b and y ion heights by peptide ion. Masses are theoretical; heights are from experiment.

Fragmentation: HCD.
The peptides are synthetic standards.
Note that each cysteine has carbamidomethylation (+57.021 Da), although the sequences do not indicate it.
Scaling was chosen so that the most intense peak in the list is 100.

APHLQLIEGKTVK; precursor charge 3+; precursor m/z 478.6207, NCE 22
147.113 5 y1
169.097 13 b2
266.676 18 y5++
330.695 14 b6++
331.198 10 y6++
347.229 4 y3
387.237 13 b7++
387.740 15 y7++
508.311 5 y9++
532.345 29 y5
547.299 15 b5
564.853 17 y10++
633.382 62 y11++
644.375 10 b12++
660.383 60 b6
661.388 100 y6
681.909 12 y12++
773.467 11 b7
774.472 20 y7

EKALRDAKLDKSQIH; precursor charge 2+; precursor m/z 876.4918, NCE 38
156.077 100 y1
269.161 25 y2
329.182 6 b3
397.219 5 y3
484.251 10 y4
570.822 4 b10++
598.367 5 b5
612.346 10 y5
634.870 14 b11++
678.386 9 b12++
713.394 15 b6
727.373 4 y6
742.415 24 b13++
784.431 5 b7
798.957 16 b14++
840.457 3 y7
912.526 10 b8
1025.610 9 b9
1039.589 3 y9
1140.637 41 b10
1268.732 10 b11
1355.764 4 b12
1483.823 10 b13
1596.907 4 b14

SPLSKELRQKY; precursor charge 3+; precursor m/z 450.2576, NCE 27
182.081 13 y1
185.092 17 b2
298.176 6 b3
310.176 1 y2
354.214 30 y5++
385.208 2 b4
418.735 2 y6++
456.269 1 b8++
482.782 11 y7++
513.303 1 b5
520.298 1 b9++
526.298 62 y8++
582.840 100 y9++
584.346 22 b10++
631.367 24 y10++
642.346 9 b6
707.420 1 y5
836.462 4 y6
964.557 1 y7
1051.589 1 y8

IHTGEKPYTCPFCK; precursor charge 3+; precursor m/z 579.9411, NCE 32
147.113 13 y1
251.150 100 b2
276.136 1 y4++
307.143 34 y2
352.198 11 b3
356.151 2 y5++
382.208 1 b7++
409.219 1 b4
454.212 7 y3
463.740 1 b8++
514.264 2 b9++
536.733 17 y8++
538.262 6 b5
551.265 59 y4
594.279 6 b10++
600.781 15 y9++
642.806 1 b11++
665.302 2 y10++
666.357 4 b6
693.813 15 y11++
711.295 19 y5
716.340 2 b12++
744.336 71 y12++
796.355 1 b13++
812.343 31 y6
812.866 5 y13++
975.406 15 y7
1072.459 74 y8
1187.551 1 b10
1200.554 3 y9
1386.618 1 y11

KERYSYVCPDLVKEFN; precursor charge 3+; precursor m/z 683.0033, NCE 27
133.061 17 y1
258.145 1 b2
280.129 10 y2
409.172 1 y3
414.206 10 b6++
463.740 47 b7++
481.253 67 y8++
537.267 23 y4
543.755 100 b8++
561.268 38 y9++
592.282 4 b9++
636.335 21 y5
649.795 20 b10++
692.334 7 y11++
706.337 14 b11++
749.419 15 y6
755.872 12 b12++
819.919 2 b13++
827.405 12 b6
864.446 11 y7
884.440 10 b14++
926.473 38 b7
957.975 8 b15++
959.954 3 y15++
961.499 84 y8
1086.504 8 b8
1121.530 11 y9

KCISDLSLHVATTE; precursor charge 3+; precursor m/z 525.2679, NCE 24
148.060 100 y1
249.108 27 y2
289.133 2 b2
350.156 2 y3
527.771 16 b9++
577.305 21 b10++
604.276 10 b5
612.824 32 b11++
663.348 49 b12++
713.872 53 b13++
717.360 3 b6
917.476 3 b8

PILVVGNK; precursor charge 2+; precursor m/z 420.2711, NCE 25
147.113 20 y1
211.144 46 b2
261.156 4 y2
318.177 10 y3
324.228 16 b3
417.246 20 y4
423.297 10 b4
516.314 25 y5
629.398 100 y6
742.482 19 y7

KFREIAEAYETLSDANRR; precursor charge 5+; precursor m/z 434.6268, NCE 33
175.119 39 y1
223.135 1 y3++
258.654 73 y4++
276.171 1 b2
277.819 1 y7+++
281.161 2 b4++
311.502 1 y8+++
316.167 12 y5++
331.220 1 y2
337.703 3 b5++
359.683 100 y6++
373.221 13 b6++
413.212 2 b10+++
416.225 67 y7++
432.272 1 b3
437.743 26 b7++
466.749 94 y8++
473.261 57 b8++
516.300 5 y4
531.270 35 y9++
554.793 11 b9++
561.314 3 b4
619.314 4 b10++
631.327 1 y5
674.398 4 b5
718.359 3 y6
745.436 6 b6
874.478 8 b7
945.515 10 b8
1108.579 2 b9

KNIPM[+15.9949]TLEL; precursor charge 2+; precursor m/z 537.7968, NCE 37
132.102 82 y1
227.145 4 b4++
261.145 6 y2
300.662 25 b5++
351.186 13 b6++
356.229 100 b3
453.282 21 b4
600.317 30 b5
701.365 67 b6
719.364 6 y6
814.449 13 b7
943.492 10 b8

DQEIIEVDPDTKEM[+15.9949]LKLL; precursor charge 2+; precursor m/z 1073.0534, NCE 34
244.093 51 b2
245.186 2 y2
373.135 100 b3
373.281 4 y3
486.219 36 b4
599.304 6 b5
602.336 3 y10++
633.400 1 y5
728.346 4 b6
827.415 2 b7
830.447 1 y14++
991.586 5 y8
1203.665 12 y10
1318.692 3 y11

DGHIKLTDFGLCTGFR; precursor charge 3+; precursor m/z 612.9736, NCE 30
173.056 1 b2
175.119 6 y1
240.632 1 y4++
310.115 21 b3
320.647 14 y5++
322.187 2 y2
332.692 1 b6++
377.189 5 y6++
379.209 17 y3
383.216 4 b7++
423.199 12 b4
440.730 13 b8++
479.234 5 y8++
480.257 40 y4
514.264 7 b9++
542.775 16 b10++
551.294 4 b5
599.317 6 b11++
640.287 100 y5
664.378 5 b6
679.332 2 b12++
707.861 5 y12++
753.371 21 y6
764.403 5 y13++
765.425 6 b7
810.393 49 y7
880.452 10 b8
957.461 14 y8
1027.521 5 b9
1072.488 5 y9
1084.542 15 b10
1173.536 3 y10
1197.626 5 b11
1286.620 2 y11